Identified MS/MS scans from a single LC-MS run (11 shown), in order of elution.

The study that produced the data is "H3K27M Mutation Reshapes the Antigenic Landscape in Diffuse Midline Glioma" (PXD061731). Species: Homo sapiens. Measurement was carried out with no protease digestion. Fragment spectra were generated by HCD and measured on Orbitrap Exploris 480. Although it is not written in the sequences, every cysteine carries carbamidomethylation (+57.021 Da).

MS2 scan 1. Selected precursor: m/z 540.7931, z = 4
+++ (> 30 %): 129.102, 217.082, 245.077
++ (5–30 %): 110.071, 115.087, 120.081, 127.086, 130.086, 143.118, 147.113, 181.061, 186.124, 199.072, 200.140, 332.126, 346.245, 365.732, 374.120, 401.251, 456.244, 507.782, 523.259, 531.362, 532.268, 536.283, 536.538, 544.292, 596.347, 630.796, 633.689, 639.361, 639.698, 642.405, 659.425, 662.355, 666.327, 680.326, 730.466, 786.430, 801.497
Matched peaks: 129.102 = y1-H2O; 130.086 = y1-NH3; 147.113 = y1; 186.124 = internal-GK; 200.140 = internal-KA; 217.082 = a2; 245.077 = b2; 332.126 = internal-AME; 346.245 = y3; 365.732 = y7^2; 374.120 = b3; 401.251 = y8^2; 531.362 = y5; 536.283 = prec-H2O^4; 536.538 = prec-NH3^4; 596.347 = y17^3; 630.796 = b11^2; 639.361 = y18^3; 639.698 = y18^3+i; 659.425 = y6; 680.326 = b12^2; 730.466 = y7; 801.497 = y8
Best candidate: DEETVRKAMEAVAAQGKAKK 0.90
Error: +3.0 ppm
Bonds covered: 9 of 19
Residues whose order the peaks leave open: D1-E2, T4-A11, G16-K17, A18-K19

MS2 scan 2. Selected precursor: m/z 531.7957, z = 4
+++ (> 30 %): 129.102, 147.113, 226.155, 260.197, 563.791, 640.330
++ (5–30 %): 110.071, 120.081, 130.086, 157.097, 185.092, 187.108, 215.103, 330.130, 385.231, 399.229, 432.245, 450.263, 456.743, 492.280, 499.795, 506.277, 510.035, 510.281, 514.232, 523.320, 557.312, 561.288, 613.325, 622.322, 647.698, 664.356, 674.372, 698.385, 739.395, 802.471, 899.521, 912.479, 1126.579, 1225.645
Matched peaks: 129.102 = y1-H2O; 130.086 = y1-NH3; 147.113 = y1; 157.097 = b3^2; 185.092 = b2; 187.108 = internal-VD-CO; 215.103 = internal-VD; 226.155 = internal-PK; 260.197 = y2; 330.130 = internal-DVD; 399.229 = b8^2; 432.245 = y4; 450.263 = y8^2; 456.743 = b9^2; 499.795 = y9^2; 506.277 = b10^2; 510.035 = y19^4; 510.281 = y19^4+i; 557.312 = y10^2; 561.288 = y5; 563.791 = b11^2; 613.325 = b12^2; 622.322 = b18^3; 640.330 = internal-PKLEGD; 664.356 = y12^2; 674.372 = y6; 698.385 = b7; 802.471 = y7; 899.521 = y8; 912.479 = b9; 1126.579 = b11; 1225.645 = b12
Best candidate: SPKAKGEVDVDVPKLEGDLK 0.99
Error: +3.0 ppm
Bonds covered: 15 of 19
Residues whose order the peaks leave open: A4-E7, G17-D18

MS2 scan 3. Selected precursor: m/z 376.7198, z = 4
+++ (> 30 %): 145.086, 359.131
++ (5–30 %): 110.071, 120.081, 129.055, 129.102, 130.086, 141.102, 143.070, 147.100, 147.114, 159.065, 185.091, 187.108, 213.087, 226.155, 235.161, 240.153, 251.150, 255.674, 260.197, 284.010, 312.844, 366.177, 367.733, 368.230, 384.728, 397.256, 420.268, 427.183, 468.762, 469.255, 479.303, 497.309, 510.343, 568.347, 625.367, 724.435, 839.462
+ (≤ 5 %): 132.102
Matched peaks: 110.071 = imm(H); 129.102 = y1-H2O; 130.086 = y1-NH3; 141.102 = a2; 147.114 = y1; 240.153 = b5-H2O^2; 255.674 = y4^2; 260.197 = y2; 312.844 = y8^3; 366.177 = internal-DLH; 397.256 = y3; 427.183 = internal-PDVD; 468.762 = y8^2; 479.303 = b5-H2O; 497.309 = b5; 510.343 = y4; 568.347 = b6; 625.367 = y5; 724.435 = y6; 839.462 = y7
Best candidate: APKVTAPDVDLHLK 0.99
Error: +2.9 ppm
Bonds covered: 9 of 13
Residues whose order the peaks leave open: A1-T5

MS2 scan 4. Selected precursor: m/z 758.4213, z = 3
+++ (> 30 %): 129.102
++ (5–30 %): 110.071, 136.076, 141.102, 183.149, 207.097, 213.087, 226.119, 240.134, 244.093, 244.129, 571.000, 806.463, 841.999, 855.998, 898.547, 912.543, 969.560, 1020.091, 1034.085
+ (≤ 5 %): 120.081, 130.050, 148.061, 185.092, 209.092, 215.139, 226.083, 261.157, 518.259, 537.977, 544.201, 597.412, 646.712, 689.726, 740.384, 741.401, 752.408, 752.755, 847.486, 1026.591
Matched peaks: 207.097 = y2; 597.412 = b5; 752.408 = prec-H2O^3; 752.755 = prec-NH3^3; 806.463 = b14^2; 847.486 = b15-NH3^2; 855.998 = b15^2; 912.543 = b16^2; 969.560 = b17^2; 1034.085 = b18^2
Best candidate: RTLLIKTVETRDGQVINETS 0.90
Error: +1.5 ppm
Bonds covered: 6 of 19
Residues whose order the peaks leave open: R1-I5, K6-Q14, T19-S20

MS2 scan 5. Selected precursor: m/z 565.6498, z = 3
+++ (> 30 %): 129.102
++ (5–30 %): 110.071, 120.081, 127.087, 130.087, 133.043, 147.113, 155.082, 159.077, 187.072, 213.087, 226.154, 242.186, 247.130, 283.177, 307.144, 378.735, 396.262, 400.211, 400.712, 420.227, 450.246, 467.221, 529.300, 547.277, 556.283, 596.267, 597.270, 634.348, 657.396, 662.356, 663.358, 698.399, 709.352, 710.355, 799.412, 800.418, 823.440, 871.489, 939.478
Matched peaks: 159.077 = a2; 187.072 = b2; 247.130 = y2; 378.735 = y7^2; 529.300 = y5; 634.348 = y12^2; 657.396 = y6; 698.399 = y13^2; 871.489 = y8; 939.478 = b9
Best candidate: GELKGPELDVKGPKLD 0.99
Error: +1.5 ppm
Bonds covered: 8 of 15
Residues whose order the peaks leave open: G1-E2, G5-L8, G12-K14, L15-D16

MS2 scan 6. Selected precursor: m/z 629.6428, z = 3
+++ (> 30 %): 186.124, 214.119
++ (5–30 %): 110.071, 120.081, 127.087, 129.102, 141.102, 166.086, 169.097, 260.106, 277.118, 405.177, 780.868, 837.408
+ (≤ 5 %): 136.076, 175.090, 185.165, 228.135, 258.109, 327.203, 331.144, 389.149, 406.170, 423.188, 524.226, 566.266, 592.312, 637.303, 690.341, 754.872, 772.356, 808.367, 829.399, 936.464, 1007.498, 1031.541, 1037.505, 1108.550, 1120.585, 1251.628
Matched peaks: 110.071 = imm(H); 120.081 = imm(F); 166.086 = y1; 186.124 = a2; 214.119 = b2; 228.135 = internal-IN; 258.109 = internal-QE; 260.106 = internal-MQ; 277.118 = y2-H2O; 327.203 = b3; 331.144 = internal-AMQ; 389.149 = internal-MQE; 405.177 = y3-H2O; 423.188 = y3; 772.356 = y15-NH3^2; 780.868 = y15^2; 837.408 = y16^2; 1037.505 = y9; 1108.550 = y10
Best candidate: NVINGGSHAGNKLAMQEF 0.90
Error: -2.1 ppm
Bonds covered: 6 of 17
Residues whose order the peaks leave open: N1-V2, N4-H8, G10-M15, Q16-E17

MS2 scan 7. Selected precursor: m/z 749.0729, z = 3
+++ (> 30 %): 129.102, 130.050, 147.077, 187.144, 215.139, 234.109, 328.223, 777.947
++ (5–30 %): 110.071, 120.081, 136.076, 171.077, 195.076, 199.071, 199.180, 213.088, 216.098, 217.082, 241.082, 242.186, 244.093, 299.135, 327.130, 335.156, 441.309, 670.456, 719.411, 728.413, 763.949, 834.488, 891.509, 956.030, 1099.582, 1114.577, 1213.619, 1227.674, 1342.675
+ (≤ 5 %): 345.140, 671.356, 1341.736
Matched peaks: 130.050 = y1-NH3; 147.077 = y1; 187.144 = a2; 215.139 = b2; 216.098 = y2-H2O; 217.082 = y2-NH3; 234.109 = y2; 242.186 = internal-IK; 244.093 = internal-NE; 327.130 = internal-NET-H2O; 328.223 = b3; 335.156 = y3; 345.140 = internal-NET; 441.309 = b4; 670.456 = b6; 719.411 = b13-H2O^2; 728.413 = b13^2; 777.947 = b14^2; 834.488 = b15^2; 891.509 = b16^2; 956.030 = b17^2
Best candidate: TLLIKTVETRDGQVINETSQ 0.99
Error: +0.3 ppm
Bonds covered: 11 of 19
Residues whose order the peaks leave open: T1-L2, K5-T6, V7-Q13

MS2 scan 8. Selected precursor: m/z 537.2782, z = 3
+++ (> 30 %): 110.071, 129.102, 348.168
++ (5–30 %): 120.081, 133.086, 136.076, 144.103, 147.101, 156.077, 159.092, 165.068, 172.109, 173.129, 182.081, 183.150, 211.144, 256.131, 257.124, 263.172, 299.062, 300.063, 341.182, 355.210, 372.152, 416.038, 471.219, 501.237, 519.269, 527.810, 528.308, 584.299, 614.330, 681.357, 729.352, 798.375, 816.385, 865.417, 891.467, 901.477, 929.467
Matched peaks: 110.071 = imm(H); 156.077 = y1; 257.124 = y2; 341.182 = y6^2; 372.152 = y3; 471.219 = y4; 501.237 = b4; 584.299 = y5; 614.330 = b5; 681.357 = y6; 729.352 = b6; 798.375 = b7-H2O; 816.385 = b7; 901.477 = a8; 929.467 = b8
Best candidate: RETNLDSLPLVDTH 0.99
Error: +1.3 ppm
Bonds covered: 10 of 13
Residues whose order the peaks leave open: R1-N4

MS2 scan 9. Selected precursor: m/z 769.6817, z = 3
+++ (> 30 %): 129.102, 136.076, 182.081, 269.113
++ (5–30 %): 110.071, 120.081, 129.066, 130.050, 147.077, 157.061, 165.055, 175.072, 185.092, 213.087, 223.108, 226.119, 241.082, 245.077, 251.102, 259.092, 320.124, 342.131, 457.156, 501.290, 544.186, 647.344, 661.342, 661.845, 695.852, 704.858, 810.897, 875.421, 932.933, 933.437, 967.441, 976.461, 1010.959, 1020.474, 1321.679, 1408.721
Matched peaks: 120.081 = imm(F); 136.076 = imm(Y); 147.077 = internal-SS-CO; 157.061 = internal-SS-H2O; 175.072 = internal-SS; 182.081 = y1; 185.092 = internal-SP; 213.087 = internal-PD; 245.077 = internal-DE; 251.102 = y2-H2O; 269.113 = y2; 342.131 = internal-PDE; 457.156 = internal-PDED; 501.290 = b4; 544.186 = internal-PDEDS; 661.342 = b11^2; 661.845 = b11^2+i; 695.852 = b12-H2O^2; 704.858 = b12^2; 810.897 = b14^2; 875.421 = b15^2; 932.933 = b16^2; 933.437 = b16^2+i; 967.441 = b17-H2O^2; 1010.959 = b18-H2O^2; 1321.679 = b11; 1408.721 = b12
Best candidate: (ac)-MKKAEMGRFSISPDEDSSSY 0.90
Error: +1.6 ppm
Bonds covered: 8 of 19
Residues whose order the peaks leave open: M1-A4, E5-I11, P13-D14

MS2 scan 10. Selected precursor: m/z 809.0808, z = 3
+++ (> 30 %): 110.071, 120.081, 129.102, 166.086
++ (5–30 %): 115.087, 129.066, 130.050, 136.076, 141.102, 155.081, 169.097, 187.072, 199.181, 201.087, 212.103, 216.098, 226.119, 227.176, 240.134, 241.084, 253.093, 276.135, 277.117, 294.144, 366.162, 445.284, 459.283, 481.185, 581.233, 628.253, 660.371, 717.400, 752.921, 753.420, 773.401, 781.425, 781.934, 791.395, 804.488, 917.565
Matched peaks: 110.071 = imm(H); 120.081 = imm(F); 166.086 = y1; 199.181 = a2; 212.103 = internal-GPG; 226.119 = internal-AGP; 227.176 = b2; 276.135 = y2-H2O; 277.117 = y2-NH3; 294.144 = y2; 459.283 = b9^2; 660.371 = b13^2; 717.400 = b14^2; 752.921 = b15^2; 753.420 = b15^2+i; 781.425 = b16^2; 804.488 = b8; 917.565 = b9
Best candidate: ILKHTGPGILSMANAGPNTNGSQF 0.90
Error: -0.6 ppm
Bonds covered: 9 of 23
Residues whose order the peaks leave open: K3-G8, L10-A13, P17-S22

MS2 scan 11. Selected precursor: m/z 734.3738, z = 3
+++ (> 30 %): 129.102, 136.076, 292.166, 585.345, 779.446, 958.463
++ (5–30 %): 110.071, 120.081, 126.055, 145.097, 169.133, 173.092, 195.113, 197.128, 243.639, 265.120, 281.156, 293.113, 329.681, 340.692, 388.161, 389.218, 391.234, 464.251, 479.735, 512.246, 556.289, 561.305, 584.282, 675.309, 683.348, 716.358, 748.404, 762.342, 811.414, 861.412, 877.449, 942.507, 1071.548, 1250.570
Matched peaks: 110.071 = imm(H); 136.076 = imm(Y); 145.097 = a2; 169.133 = internal-PV-CO; 173.092 = b2; 195.113 = internal-PP; 197.128 = internal-PV; 265.120 = internal-YE-CO; 292.166 = internal-PPP; 293.113 = internal-YE; 388.161 = internal-SYH; 389.218 = internal-PPPP; 391.234 = internal-PPPV; 464.251 = b5; 479.735 = y8^2; 512.246 = y4; 561.305 = b6; 584.282 = internal-PVSYH; 675.309 = y5; 683.348 = internal-PVSYHV; 762.342 = y6; 861.412 = y7; 958.463 = y8; 1250.570 = y10
Best candidate: TAPPPPPPPVYEPVSYHVQE 0.90
Error: +7.0 ppm
Bonds covered: 9 of 19
Residues whose order the peaks leave open: T1-A2, P7-V10, Y11-E12, H17-E20